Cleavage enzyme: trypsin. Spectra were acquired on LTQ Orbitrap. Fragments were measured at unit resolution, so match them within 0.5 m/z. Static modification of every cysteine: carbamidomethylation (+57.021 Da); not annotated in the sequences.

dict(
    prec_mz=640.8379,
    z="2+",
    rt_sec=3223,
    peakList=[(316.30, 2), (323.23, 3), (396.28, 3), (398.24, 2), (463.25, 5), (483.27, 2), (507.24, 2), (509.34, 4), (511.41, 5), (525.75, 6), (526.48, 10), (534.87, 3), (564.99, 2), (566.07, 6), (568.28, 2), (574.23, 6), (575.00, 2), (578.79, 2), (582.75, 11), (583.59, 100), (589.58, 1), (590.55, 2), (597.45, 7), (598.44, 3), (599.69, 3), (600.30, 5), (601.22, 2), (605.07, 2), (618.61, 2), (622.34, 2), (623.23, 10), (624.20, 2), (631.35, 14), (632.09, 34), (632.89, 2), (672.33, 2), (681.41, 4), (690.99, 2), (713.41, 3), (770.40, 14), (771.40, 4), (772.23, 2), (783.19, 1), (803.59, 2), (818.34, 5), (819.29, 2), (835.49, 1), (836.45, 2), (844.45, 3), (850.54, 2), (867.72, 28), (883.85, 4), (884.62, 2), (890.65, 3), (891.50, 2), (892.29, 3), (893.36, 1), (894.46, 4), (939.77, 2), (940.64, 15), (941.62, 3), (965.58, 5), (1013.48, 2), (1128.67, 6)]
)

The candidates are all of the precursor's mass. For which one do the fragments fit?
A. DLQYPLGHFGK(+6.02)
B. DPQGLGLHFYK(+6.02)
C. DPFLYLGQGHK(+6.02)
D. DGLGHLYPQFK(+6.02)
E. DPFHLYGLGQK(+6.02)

B fits best.

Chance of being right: 99%
Assigned peaks: y2+ = 316.30 | y3+ = 463.25 | y4+ = 600.30 | y5+ = 713.41 | y6+ = 770.40 | y8+ = 940.64 | y9++ = 534.87 | y10++ = 583.59 | b4+ = 398.24 | b5+ = 511.41 | b7+ = 681.41 | b8+ = 818.34 | b9+ = 965.58 | b10+ = 1128.67 | b3-H2O+ = 323.23 | p-H2O++ = 632.09 | y4+ iso1 = 601.22 | y6+ iso1 = 771.40 | b8+ iso1 = 819.29 | y8+ iso1 = 941.62